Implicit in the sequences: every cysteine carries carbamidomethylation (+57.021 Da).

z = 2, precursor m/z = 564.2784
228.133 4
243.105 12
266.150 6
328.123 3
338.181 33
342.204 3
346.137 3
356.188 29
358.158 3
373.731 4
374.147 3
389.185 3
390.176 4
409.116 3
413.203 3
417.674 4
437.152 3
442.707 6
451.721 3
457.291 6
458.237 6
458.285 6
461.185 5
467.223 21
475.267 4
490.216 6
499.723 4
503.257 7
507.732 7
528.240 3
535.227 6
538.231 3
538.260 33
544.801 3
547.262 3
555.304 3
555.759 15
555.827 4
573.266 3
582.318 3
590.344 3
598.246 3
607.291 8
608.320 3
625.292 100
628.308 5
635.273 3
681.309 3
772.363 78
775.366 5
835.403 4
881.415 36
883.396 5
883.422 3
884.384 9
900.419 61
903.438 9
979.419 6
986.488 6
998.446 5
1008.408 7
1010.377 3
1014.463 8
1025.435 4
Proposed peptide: LNQFSAEYR (confidence 99%)
PTMs: none; Monoisotopic mass: 1126.5407 Da; Organism: Caulobacter vibrioides; Order not shown by the fragments: Y8-R9
Peak labels: {"338.181": "y2", "467.223": "y3", "538.260": "y4", "625.292": "y5", "772.363": "y6", "900.419": "y7", "1014.463": "y8", "507.732": "y8^2+", "228.133": "b2", "356.188": "b3", "503.257": "b4", "883.396": "y7-NH3", "573.266": "b5-NH3", "475.267": "a4", "555.759": "p-NH3^2+", "390.176": "int NQF"}

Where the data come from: The sample derives from Caulobacter vibrioides NA1000. Experimental condition: strain: NA1000; material: whole cells. The digestion used trypsin. Measurements were performed with timsTOF Pro as the instrument.